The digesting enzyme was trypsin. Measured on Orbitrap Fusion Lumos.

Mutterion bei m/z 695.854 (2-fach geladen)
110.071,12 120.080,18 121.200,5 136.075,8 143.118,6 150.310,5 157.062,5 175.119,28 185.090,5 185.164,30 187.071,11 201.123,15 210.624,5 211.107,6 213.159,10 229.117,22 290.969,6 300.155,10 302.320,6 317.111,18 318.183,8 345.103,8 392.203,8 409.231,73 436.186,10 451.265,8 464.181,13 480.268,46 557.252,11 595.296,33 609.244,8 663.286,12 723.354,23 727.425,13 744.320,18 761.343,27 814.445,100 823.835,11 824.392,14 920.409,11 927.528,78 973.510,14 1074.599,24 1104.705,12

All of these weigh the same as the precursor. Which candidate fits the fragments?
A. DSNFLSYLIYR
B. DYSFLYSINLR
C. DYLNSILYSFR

A fits best. A count of matched b and y ions gives 8 for A, 1 for B and 1 for C.

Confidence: very high
Peak identities: 175.119 is y_1 | 451.265 is y_3 | 727.425 is y_5 | 814.445 is y_6 | 927.528 is y_7 | 1074.599 is y_8 | 317.111 is b_3 | 464.181 is b_4 | 120.080 is Imm-F | 136.075 is Imm-Y